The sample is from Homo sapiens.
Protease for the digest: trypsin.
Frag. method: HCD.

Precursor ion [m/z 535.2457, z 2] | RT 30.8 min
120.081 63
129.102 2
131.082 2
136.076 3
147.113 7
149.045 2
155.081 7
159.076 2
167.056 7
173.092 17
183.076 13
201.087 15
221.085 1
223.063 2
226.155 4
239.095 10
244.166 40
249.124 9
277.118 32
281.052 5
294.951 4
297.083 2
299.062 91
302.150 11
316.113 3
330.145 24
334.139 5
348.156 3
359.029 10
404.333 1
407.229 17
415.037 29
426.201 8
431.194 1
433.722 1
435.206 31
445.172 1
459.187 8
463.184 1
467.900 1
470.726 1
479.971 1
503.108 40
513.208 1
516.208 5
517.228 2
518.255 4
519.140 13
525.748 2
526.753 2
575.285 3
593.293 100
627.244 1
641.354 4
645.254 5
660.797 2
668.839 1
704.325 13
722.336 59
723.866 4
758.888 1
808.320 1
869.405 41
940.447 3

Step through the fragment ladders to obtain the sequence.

A neutral mass of 1068.477 Da follows from the precursor at m/z 535.2457 with charge 2+.

Reading from the C-terminal end, the y series starts at water plus a proton (19.018):
y1 147.113: +128.095 = K
y2 244.166: +97.053 = P
y3 407.229: +163.063 = Y
y? 593.293: +186.064 = tentatively W, or A + D, or E + G, order unknown
y? 722.336: +129.043 = E
y? 869.405: +147.069 = F
y? 940.447: +71.042 = A
Last y ion to MH+: 129.04 = perhaps E

b ions in order from the N-terminus, measured from a proton (1.007):
b2 201.087: +200.080 = tentatively A + E, order unknown
b3 348.156: +147.069 = F

That gives <129.04>AFE<186.064>YPK; these steps do not settle the rest.

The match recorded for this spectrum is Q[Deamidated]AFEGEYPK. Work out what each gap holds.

Gap 129.04 -> Q[Deamidated] (129.043)
Gap 186.064 -> GE (186.064)
Whole peptide: calculated 1068.476 Da, measured 1068.477.

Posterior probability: 0.99
Annotation: 593.293 is y5; 120.081 is Imm-F; 722.336 is y6; 869.405 is y7; 244.166 is y2; 277.118 is int FE; 435.206 is y7^2; 330.145 is b3-H2O; 407.229 is y3; 173.092 is a2; 201.087 is b2; 183.076 is b2-H2O; 704.325 is y6-H2O; 249.124 is int FE-CO; 459.187 is b4-H2O; 426.201 is y7-H2O^2; 147.113 is y1; 516.208 is b5-H2O; 334.139 is int FEG; 645.254 is b6-H2O; 226.155 is y2-H2O; 575.285 is y5-H2O; 348.156 is b3; 136.076 is Imm-Y; 940.447 is y8; 316.113 is int EGE; 129.102 is y1-H2O; 463.184 is int FEGE; 808.320 is b7-H2O; 470.726 is y8^2